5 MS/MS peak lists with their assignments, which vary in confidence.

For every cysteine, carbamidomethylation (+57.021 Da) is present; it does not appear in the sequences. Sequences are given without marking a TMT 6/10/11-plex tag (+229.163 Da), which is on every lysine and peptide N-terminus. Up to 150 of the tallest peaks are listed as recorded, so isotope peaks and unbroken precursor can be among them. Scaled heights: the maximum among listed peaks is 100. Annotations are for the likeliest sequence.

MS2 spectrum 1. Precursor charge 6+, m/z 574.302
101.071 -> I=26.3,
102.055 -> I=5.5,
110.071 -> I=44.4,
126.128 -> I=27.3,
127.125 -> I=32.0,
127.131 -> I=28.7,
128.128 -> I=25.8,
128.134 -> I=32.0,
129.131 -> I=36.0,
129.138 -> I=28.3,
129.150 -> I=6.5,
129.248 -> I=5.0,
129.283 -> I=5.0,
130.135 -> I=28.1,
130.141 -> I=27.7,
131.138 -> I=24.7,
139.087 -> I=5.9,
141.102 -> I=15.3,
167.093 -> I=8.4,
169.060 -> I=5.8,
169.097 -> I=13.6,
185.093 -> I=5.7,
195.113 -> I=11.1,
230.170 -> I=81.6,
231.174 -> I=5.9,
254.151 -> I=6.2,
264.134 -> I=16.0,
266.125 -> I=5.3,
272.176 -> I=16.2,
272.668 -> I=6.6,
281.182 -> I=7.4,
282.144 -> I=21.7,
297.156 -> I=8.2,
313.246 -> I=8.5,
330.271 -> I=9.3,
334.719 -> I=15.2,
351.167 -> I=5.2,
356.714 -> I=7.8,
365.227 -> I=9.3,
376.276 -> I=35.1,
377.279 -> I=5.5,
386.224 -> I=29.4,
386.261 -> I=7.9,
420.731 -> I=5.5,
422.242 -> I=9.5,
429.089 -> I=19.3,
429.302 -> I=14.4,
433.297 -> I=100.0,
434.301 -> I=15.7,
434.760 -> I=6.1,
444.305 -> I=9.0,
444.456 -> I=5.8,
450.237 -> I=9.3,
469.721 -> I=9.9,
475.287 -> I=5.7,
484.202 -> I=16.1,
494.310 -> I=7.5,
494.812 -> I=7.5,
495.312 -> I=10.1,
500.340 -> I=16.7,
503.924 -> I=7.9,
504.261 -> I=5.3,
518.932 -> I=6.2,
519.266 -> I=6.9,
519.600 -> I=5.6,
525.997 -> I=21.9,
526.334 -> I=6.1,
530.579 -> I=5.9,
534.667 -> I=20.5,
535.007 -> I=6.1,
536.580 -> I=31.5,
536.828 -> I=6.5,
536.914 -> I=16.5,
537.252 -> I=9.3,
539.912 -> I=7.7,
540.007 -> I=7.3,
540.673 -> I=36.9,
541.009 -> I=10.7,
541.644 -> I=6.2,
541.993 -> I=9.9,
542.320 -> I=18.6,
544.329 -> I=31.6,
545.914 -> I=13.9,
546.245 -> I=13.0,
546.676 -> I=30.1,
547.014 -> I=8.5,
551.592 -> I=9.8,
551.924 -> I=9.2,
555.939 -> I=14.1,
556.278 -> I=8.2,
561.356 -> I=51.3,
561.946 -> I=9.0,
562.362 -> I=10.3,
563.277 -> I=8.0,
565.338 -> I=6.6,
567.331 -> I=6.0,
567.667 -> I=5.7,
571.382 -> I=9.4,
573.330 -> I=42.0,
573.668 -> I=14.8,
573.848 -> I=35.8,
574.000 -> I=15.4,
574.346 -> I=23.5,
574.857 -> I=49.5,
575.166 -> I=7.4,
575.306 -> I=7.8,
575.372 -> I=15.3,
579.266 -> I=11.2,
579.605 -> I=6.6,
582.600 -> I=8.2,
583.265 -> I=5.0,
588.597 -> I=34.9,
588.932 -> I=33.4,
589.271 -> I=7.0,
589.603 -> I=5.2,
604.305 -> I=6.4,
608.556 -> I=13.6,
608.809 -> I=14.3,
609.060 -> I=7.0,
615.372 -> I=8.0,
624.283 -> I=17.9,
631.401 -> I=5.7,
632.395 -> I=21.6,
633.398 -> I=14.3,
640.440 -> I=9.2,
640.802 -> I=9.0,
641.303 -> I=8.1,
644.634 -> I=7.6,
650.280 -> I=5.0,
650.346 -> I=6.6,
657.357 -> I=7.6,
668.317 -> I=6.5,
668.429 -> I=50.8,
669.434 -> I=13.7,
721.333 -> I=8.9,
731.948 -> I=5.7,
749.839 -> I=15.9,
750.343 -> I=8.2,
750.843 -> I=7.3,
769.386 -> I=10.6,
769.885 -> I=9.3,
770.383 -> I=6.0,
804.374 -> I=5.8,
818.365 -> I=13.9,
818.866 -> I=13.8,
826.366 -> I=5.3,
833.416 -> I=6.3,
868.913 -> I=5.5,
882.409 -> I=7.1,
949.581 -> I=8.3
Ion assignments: 376.276 y1, 433.297 y2, 561.356 y3, 281.182 y3 2+, 632.395 y4, 365.227 y5 2+, 484.202 b2, 469.721 b6 2+, 624.283 b9 2+, 721.333 b11 2+, 749.839 b12 2+, 818.365 b13 2+, 545.914 b13 3+, 882.409 b14 2+, 588.597 b14 3+, 644.634 b16 3+, 668.317 b17 3+, 544.329 y3-NH3, 272.668 y3-NH3 2+, 615.372 y4-NH3, 356.714 y5-NH3 2+, 386.224 b2-H3PO4, 650.280 b4-H2O, 420.731 b6-H3PO4 2+, 769.386 b13-H3PO4 2+, 833.416 b14-H3PO4 2+, 264.134 int. PPS-H2O, 282.144 int. PPS, 297.156 int. QPA, 450.237 int. PPSPA, 500.340 int. AAK, 571.382 int. AAAK, 668.429 int. PAAAK, 101.071 Q immonium, 110.071 H immonium, 230.170 cleaved tag, 126.128 reporter, 127.125 reporter, 127.131 reporter, 128.128 reporter, 128.134 reporter, 129.131 reporter, 129.138 reporter, 130.135 reporter, 130.141 reporter, 131.138 reporter, 231.174 cleaved tag iso1, 377.279 y1 iso1, 434.301 y2 iso1, 546.245 b13 3+ iso1, 562.362 y3 iso1, 588.932 b14 3+ iso1, 589.271 b14 3+ iso2, 589.603 b14 3+ iso3, 633.398 y4 iso1, 669.434 int. PAAAK iso1, 750.343 b12 2+ iso1, 750.843 b12 2+ iso2, 769.885 b13-H3PO4 2+ iso1, 770.383 b13-H3PO4 2+ iso2, 818.866 b13 2+ iso1
Possible identities:
  SS(ph)PSNRPPDGHGHQPAAAKPPSPAQGK (prob. 75%)
  S(ph)SPSNRPPDGHGHQPAAAKPPSPAQGK (prob. 20%)

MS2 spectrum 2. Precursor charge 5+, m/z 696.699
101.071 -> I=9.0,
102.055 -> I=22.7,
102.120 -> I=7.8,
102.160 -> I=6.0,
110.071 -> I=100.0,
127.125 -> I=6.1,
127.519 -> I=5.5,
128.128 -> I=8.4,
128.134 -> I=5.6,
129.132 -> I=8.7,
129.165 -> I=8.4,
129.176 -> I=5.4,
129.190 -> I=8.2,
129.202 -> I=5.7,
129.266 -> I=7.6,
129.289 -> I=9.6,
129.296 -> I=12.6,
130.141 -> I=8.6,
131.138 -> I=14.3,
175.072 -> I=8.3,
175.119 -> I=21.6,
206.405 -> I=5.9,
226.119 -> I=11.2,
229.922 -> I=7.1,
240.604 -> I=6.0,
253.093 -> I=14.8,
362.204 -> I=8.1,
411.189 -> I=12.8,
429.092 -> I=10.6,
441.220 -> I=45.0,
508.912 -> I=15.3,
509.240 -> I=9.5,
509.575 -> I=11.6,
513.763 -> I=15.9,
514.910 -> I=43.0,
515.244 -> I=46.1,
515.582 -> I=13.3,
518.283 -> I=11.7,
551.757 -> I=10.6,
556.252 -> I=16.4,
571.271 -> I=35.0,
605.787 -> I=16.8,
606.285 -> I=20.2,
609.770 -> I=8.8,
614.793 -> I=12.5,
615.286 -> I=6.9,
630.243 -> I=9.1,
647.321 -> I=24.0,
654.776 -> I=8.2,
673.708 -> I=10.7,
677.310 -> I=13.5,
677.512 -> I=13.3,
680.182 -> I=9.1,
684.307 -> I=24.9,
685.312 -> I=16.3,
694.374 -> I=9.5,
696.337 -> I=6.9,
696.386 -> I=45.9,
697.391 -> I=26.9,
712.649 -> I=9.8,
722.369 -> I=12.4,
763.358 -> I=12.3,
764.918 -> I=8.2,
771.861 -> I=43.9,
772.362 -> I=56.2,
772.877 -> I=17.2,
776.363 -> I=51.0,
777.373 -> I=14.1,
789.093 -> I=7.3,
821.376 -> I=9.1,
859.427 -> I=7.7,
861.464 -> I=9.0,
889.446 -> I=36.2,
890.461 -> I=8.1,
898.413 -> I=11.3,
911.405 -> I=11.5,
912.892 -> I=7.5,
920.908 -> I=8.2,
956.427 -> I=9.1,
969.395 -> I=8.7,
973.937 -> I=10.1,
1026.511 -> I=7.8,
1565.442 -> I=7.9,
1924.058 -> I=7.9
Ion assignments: 175.119 y1, 441.220 y3, 556.252 y4, 684.307 y5, 821.376 y6, 411.189 y6 2+, 609.770 y10 2+, 771.861 y13 2+, 514.910 y13 3+, 973.937 y17 2+, 518.283 b4, 647.321 b5, 776.363 b6, 889.446 b7, 1026.511 b8, 513.763 b8 2+, 571.271 b9 2+, 654.776 b10 2+, 969.395 b16 2+, 763.358 y13-NH3 2+, 605.787 b10-H3PO4 2+, 175.072 int. SS, 226.119 int. PQ, 253.093 int. HD, 509.240 int. EELH, 630.243 int. PQDSSD, 101.071 Q immonium, 102.055 E immonium, 110.071 H immonium, 127.125 reporter, 128.128 reporter, 128.134 reporter, 129.132 reporter, 130.141 reporter, 131.138 reporter, 515.244 y13 3+ iso1, 515.582 y13 3+ iso2, 606.285 b10-H3PO4 2+ iso1, 685.312 y5 iso1, 772.362 y13 2+ iso1, 777.373 b6 iso1
Possible identities:
  GGSSEELHDS(ph)PQDSSDPARPGNEHQDHER (prob. 80%)
  GGSSEELHDSPQDS(ph)SDPARPGNEHQDHER (prob. 10%)
  GGSSEELHDSPQDSS(ph)DPARPGNEHQDHER (prob. 5%)

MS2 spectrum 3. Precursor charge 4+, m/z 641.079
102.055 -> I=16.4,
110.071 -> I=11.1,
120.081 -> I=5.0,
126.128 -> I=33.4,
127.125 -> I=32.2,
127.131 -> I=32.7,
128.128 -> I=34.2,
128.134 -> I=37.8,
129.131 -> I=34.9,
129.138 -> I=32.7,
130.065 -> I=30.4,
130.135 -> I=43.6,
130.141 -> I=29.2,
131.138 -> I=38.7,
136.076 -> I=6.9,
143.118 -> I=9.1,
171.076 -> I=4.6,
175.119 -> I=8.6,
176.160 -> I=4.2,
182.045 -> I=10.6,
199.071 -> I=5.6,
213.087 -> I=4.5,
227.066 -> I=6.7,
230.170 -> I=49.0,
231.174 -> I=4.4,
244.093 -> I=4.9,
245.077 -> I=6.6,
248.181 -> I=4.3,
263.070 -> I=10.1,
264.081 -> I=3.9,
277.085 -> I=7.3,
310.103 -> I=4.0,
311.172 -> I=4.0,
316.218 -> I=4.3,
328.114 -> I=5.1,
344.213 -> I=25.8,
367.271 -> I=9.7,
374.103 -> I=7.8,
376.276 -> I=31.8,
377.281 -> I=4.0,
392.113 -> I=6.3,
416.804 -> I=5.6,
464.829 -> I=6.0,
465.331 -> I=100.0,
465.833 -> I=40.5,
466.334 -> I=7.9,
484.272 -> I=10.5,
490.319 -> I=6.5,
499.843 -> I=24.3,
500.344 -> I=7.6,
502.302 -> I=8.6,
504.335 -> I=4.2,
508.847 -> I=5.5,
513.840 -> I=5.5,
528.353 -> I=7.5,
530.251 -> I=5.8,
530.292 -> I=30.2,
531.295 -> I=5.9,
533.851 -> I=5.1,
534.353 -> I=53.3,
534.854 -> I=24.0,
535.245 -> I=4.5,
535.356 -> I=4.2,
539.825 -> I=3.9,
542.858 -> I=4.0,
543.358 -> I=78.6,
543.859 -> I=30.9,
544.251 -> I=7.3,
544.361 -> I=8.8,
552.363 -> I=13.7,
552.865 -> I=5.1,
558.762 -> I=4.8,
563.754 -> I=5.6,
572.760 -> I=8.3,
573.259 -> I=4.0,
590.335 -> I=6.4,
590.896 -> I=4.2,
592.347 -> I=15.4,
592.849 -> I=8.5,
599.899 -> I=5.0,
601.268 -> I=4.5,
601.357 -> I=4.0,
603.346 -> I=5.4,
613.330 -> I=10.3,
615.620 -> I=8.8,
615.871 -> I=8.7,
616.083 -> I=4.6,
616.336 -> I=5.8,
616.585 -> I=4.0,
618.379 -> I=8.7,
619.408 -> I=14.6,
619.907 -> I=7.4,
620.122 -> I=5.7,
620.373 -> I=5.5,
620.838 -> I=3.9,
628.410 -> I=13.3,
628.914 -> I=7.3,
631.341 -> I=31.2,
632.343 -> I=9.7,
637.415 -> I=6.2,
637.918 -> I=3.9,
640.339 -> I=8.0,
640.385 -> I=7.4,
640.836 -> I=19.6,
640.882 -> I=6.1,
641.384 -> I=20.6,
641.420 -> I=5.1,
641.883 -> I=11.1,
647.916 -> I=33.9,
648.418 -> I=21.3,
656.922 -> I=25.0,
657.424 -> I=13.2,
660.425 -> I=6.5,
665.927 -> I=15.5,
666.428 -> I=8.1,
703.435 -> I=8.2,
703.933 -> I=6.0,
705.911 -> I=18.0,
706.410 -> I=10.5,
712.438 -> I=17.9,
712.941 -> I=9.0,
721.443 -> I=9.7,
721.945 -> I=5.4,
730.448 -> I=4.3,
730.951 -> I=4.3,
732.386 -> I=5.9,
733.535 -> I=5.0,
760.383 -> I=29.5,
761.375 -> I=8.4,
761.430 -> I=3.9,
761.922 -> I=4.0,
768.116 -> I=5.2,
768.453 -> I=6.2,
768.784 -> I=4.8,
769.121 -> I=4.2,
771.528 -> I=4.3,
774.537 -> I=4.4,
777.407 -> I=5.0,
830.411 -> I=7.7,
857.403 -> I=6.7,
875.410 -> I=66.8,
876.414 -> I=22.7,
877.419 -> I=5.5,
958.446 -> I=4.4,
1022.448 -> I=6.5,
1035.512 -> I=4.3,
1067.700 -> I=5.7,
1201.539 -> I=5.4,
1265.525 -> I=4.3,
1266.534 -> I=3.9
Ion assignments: 376.276 y1, 733.535 y2, 367.271 y2 2+, 416.804 y3 2+, 465.331 y4 2+, 592.347 y6 2+, 705.911 y9 2+, 344.213 b1, 530.292 b2, 631.341 b3, 760.383 b4, 875.410 b5, 1022.448 b6, 1265.525 b9, 499.843 y5-H3PO4 2+, 539.825 y5-H2O 2+, 543.358 y6-H3PO4 2+, 599.899 y7-H3PO4 2+, 628.410 y8-H3PO4 2+, 656.922 y9-H3PO4 2+, 721.443 y10-H3PO4 2+, 761.430 y10-H2O 2+, 761.922 y10-NH3 2+, 613.330 b3-H2O, 857.403 b5-H2O, 958.446 b6-CH4SO, 1201.539 b9-CH4SO, 316.218 a1, 502.302 a2, 603.346 a3, 732.386 a4, 227.066 int. ED-H2O, 244.093 int. EGG, 245.077 int. ED, 263.070 int. DM(ox), 277.085 int. M(ox)E, 374.103 int. EDM(ox)-H2O, 392.113 int. EDM(ox), 102.055 E immonium, 230.170 cleaved tag, 126.128 reporter, 127.125 reporter, 127.131 reporter, 128.128 reporter, 128.134 reporter, 129.131 reporter, 129.138 reporter, 130.135 reporter, 130.141 reporter, 131.138 reporter, 231.174 cleaved tag iso1, 377.281 y1 iso1, 465.833 y4 2+ iso1, 466.334 y4 2+ iso2, 500.344 y5-H3PO4 2+ iso1, 531.295 b2 iso1, 543.859 y6-H3PO4 2+ iso1, 544.361 y6-H3PO4 2+ iso2, 592.849 y6 2+ iso1, 628.914 y8-H3PO4 2+ iso1, 632.343 b3 iso1, 657.424 y9-H3PO4 2+ iso1, 706.410 y9 2+ iso1, 721.945 y10-H3PO4 2+ iso1, 876.414 b5 iso1, 877.419 b5 iso2, 1266.534 b9 iso1
Possible identities:
  NWTEDM(ox)EGGISS(ph)PVKK (prob. 90%)
  NWTEDM(ox)EGGIS(ph)SPVKK (prob. 5%)

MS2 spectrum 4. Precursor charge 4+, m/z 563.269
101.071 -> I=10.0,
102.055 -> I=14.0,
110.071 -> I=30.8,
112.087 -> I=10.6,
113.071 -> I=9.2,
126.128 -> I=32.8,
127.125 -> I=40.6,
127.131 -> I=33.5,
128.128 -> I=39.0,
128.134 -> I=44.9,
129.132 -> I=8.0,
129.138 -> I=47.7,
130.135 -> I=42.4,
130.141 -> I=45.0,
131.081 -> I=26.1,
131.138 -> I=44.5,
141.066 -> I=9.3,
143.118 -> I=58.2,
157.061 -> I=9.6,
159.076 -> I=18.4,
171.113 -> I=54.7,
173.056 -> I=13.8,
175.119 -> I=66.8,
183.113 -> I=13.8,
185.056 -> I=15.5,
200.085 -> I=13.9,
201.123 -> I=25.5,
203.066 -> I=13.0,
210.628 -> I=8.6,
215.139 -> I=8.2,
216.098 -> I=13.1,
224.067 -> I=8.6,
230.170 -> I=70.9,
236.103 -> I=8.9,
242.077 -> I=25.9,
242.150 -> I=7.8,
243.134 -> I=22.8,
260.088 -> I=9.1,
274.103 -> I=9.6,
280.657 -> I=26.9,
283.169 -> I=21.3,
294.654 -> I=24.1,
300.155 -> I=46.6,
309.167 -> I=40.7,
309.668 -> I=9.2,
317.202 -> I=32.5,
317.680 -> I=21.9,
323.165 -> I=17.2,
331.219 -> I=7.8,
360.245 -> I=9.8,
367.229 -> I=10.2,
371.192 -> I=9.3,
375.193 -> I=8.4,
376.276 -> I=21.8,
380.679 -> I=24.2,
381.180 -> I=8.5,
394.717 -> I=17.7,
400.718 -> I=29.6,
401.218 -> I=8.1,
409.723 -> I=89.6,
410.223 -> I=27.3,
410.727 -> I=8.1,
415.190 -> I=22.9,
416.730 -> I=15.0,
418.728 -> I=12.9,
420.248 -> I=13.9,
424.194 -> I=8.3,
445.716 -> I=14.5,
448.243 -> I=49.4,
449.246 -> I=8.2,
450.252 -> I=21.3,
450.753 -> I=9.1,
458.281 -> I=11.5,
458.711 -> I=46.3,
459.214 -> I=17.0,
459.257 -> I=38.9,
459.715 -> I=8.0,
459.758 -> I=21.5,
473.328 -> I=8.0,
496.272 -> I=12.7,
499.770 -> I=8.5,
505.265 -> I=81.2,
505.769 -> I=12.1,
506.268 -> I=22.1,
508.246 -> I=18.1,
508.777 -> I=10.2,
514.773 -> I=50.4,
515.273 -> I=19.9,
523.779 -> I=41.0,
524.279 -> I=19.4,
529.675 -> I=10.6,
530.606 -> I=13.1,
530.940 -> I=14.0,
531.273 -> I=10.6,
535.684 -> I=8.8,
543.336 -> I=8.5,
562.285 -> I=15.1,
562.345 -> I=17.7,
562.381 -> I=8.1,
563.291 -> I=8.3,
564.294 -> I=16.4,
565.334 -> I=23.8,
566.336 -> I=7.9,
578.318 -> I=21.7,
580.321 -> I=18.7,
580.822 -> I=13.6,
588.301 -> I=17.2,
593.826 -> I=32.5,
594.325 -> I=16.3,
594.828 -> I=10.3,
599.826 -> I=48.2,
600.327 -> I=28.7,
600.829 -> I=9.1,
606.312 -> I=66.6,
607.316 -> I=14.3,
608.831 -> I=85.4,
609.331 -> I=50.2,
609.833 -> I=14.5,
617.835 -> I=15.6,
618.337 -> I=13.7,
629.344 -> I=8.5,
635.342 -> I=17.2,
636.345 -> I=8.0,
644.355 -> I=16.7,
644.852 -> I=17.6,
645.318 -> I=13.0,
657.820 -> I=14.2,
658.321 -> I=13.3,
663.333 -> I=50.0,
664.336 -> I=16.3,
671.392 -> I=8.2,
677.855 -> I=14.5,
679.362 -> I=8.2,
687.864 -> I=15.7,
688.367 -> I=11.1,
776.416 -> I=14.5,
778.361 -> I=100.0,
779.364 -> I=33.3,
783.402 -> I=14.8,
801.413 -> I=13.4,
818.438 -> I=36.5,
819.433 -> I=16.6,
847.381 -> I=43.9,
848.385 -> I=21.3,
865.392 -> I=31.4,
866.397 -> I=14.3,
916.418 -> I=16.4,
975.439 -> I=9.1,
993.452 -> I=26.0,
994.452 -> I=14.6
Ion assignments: 175.119 y1, 331.219 y2, 565.334 y4, 283.169 y4 2+, 916.418 y7, 458.711 y7 2+, 508.246 y8 2+, 657.820 y11 2+, 317.202 b1, 448.243 b2, 505.265 b3, 606.312 b4, 663.333 b5, 778.361 b6, 865.392 b7, 993.452 b9, 317.680 y5-H3PO4 2+, 818.438 y7-H3PO4, 409.723 y7-H3PO4 2+, 459.257 y8-H3PO4 2+, 523.779 y9-H3PO4 2+, 580.321 y10-H3PO4 2+, 608.831 y11-H3PO4 2+, 644.355 y12-H3PO4 2+, 687.864 y13-H3PO4 2+, 588.301 b4-H2O, 645.318 b5-H2O, 847.381 b7-H2O, 975.439 b9-H2O, 420.248 a2, 578.318 a4, 635.342 a5, 131.081 int. GT-CO, 141.066 int. GT-H2O, 143.118 int. GL-CO, 159.076 int. GT, 171.113 int. GL, 173.056 int. GD, 185.056 int. DS-H2O, 203.066 int. DS, 215.139 int. LE-CO, 216.098 int. GTG, 242.077 int. GDS-H2O, 242.150 int. AGL, 243.134 int. LE, 260.088 int. GDS, 274.103 int. TGD, 300.155 int. GLE, 371.192 int. AGLE, 102.055 E immonium, 110.071 H immonium, 112.087 R-NH3 immonium, 230.170 cleaved tag, 126.128 reporter, 127.125 reporter, 127.131 reporter, 128.128 reporter, 128.134 reporter, 129.132 reporter, 129.138 reporter, 130.135 reporter, 130.141 reporter, 131.138 reporter, 410.223 y7-H3PO4 2+ iso1, 410.727 y7-H3PO4 2+ iso2, 449.246 b2 iso1, 459.214 y7 2+ iso1, 459.715 y7 2+ iso2, 459.758 y8-H3PO4 2+ iso1, 506.268 b3 iso1, 524.279 y9-H3PO4 2+ iso1, 566.336 y4 iso1, 580.822 y10-H3PO4 2+ iso1, 607.316 b4 iso1, 609.331 y11-H3PO4 2+ iso1, 609.833 y11-H3PO4 2+ iso2, 636.345 a5 iso1, 644.852 y12-H3PO4 2+ iso1, 658.321 y11 2+ iso1, 664.336 b5 iso1, 688.367 y13-H3PO4 2+ iso1, 779.364 b6 iso1, 848.385 b7-H2O iso1, 866.397 b7 iso1, 994.452 b9 iso1
Possible identities:
  SMGTGDSAGLEVPSS(ph)PHRR (prob. 95%)

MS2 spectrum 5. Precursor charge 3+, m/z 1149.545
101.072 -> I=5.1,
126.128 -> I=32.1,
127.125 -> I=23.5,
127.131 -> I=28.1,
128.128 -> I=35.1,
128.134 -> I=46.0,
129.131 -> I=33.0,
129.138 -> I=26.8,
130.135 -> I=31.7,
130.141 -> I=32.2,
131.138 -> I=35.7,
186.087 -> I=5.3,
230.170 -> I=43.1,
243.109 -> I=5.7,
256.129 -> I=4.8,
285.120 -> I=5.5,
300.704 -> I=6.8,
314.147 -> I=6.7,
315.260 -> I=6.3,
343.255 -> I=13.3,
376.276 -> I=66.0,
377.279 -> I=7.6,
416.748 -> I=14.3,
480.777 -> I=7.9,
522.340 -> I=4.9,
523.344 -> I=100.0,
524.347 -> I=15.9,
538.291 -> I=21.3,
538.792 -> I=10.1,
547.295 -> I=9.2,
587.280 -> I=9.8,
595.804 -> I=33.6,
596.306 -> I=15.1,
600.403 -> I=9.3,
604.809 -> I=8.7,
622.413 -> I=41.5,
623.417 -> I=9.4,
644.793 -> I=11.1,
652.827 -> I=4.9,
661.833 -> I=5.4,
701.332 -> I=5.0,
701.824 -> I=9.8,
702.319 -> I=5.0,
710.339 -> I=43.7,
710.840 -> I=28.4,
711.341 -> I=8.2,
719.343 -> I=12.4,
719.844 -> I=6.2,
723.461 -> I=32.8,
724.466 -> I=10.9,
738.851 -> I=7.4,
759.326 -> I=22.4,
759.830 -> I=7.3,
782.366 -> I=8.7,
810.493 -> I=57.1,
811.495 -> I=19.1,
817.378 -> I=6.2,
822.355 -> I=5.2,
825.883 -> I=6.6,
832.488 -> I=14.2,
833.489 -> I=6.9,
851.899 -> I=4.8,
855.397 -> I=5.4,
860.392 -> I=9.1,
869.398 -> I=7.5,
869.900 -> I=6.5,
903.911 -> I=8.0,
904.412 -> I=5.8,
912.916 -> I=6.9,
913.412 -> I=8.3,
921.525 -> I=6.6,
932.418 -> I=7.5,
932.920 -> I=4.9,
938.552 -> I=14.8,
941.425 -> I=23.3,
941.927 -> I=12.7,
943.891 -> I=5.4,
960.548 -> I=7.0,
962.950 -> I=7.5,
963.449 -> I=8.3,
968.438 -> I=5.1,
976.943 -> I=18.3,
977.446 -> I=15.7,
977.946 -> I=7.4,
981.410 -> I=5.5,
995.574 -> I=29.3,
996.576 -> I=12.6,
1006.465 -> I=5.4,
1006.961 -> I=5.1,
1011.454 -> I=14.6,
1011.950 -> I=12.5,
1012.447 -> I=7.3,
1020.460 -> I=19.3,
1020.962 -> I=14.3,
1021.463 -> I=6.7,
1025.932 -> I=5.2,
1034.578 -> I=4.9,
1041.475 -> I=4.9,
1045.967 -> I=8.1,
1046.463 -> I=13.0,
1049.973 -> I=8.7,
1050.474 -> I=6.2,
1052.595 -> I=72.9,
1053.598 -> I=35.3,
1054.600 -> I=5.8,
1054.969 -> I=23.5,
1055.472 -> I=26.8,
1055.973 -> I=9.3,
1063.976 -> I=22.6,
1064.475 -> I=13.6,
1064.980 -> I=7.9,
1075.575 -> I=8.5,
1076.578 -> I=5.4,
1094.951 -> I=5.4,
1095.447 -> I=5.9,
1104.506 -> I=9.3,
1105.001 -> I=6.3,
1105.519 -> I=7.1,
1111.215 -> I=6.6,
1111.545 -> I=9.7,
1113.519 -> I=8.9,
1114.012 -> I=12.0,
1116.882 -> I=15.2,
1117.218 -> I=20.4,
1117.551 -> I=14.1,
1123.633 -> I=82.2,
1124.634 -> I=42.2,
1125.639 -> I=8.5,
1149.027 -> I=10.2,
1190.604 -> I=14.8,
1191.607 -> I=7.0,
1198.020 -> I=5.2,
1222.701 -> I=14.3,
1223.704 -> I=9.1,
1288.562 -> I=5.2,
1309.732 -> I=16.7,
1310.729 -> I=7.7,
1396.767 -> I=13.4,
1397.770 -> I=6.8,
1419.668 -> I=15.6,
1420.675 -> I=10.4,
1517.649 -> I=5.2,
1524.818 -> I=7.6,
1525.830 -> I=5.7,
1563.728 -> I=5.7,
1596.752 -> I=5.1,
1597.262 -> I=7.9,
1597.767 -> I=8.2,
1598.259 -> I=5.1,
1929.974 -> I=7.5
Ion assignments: 376.276 y1, 523.344 y2, 622.413 y3, 723.461 y4, 810.493 y5, 938.552 y6, 995.574 y7, 1052.595 y8, 1123.633 y9, 1222.701 y10, 1309.732 y11, 1396.767 y12, 1524.818 y14, 1929.974 y19, 343.255 b1, 600.403 b3, 300.704 b3 2+, 587.280 b7 2+, 644.793 b8 2+, 1517.649 b10, 759.326 b10 2+, 1025.932 b17 2+, 1198.020 b21 2+, 921.525 y6-NH3, 1034.578 y8-H2O, 832.488 b5-H3PO4, 416.748 b5-H3PO4 2+, 960.548 b6-H3PO4, 480.777 b6-H3PO4 2+, 1075.575 b7-H3PO4, 538.291 b7-H3PO4 2+, 1190.604 b8-H3PO4, 595.804 b8-H3PO4 2+, 652.827 b9-H3PO4 2+, 1419.668 b10-H3PO4, 710.339 b10-H3PO4 2+, 738.851 b11-H3PO4 2+, 1563.728 b12-H3PO4, 782.366 b12-H3PO4 2+, 822.355 b12-H2O 2+, 825.883 b13-H3PO4 2+, 869.398 b14-H3PO4 2+, 912.916 b15-H3PO4 2+, 941.425 b16-H3PO4 2+, 981.410 b16-H2O 2+, 976.943 b17-H3PO4 2+, 1020.460 b18-H3PO4 2+, 1063.976 b19-H3PO4 2+, 1113.519 b20-H3PO4 2+, 315.260 a1, 1116.882 prec-H3PO4 3+, 186.087 int. GQ, 243.109 int. GGQ, 314.147 int. AGGQ, 101.072 Q immonium, 230.170 cleaved tag, 126.128 reporter, 127.125 reporter, 127.131 reporter, 128.128 reporter, 128.134 reporter, 129.131 reporter, 129.138 reporter, 130.135 reporter, 130.141 reporter, 131.138 reporter, 377.279 y1 iso1, 524.347 y2 iso1, 538.792 b7-H3PO4 2+ iso1, 596.306 b8-H3PO4 2+ iso1, 623.417 y3 iso1, 710.840 b10-H3PO4 2+ iso1, 711.341 b10-H3PO4 2+ iso2, 724.466 y4 iso1, 759.830 b10 2+ iso1, 811.495 y5 iso1, 833.489 b5-H3PO4 iso1, 869.900 b14-H3PO4 2+ iso1, 913.412 b15-H3PO4 2+ iso1, 941.927 b16-H3PO4 2+ iso1, 977.446 b17-H3PO4 2+ iso1, 977.946 b17-H3PO4 2+ iso2, 996.576 y7 iso1, 1020.962 b18-H3PO4 2+ iso1, 1021.463 b18-H3PO4 2+ iso2, 1053.598 y8 iso1, 1054.600 y8 iso2, 1064.475 b19-H3PO4 2+ iso1, 1064.980 b19-H3PO4 2+ iso2, 1076.578 b7-H3PO4 iso1, 1114.012 b20-H3PO4 2+ iso1, 1117.218 prec-H3PO4 3+ iso1, 1117.551 prec-H3PO4 3+ iso2, 1124.634 y9 iso1, 1125.639 y9 iso2, 1191.607 b8-H3PO4 iso1, 1223.704 y10 iso1, 1310.729 y11 iso1, 1397.770 y12 iso1, 1420.675 b10-H3PO4 iso1, 1525.830 y14 iso1
Possible identities:
  LTRYS(ph)QDDNDGSSSSGASSVAGGQSTVFK (prob. 99%)

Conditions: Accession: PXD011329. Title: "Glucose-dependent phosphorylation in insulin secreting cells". Species: Rattus norvegicus. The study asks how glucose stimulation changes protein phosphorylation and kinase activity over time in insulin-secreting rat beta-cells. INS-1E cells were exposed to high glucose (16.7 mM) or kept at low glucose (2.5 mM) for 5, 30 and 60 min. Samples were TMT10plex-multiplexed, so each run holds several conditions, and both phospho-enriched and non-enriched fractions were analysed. Enzymatic digestion was performed using trypsin. The measurements were made on LTQ Orbitrap Elite.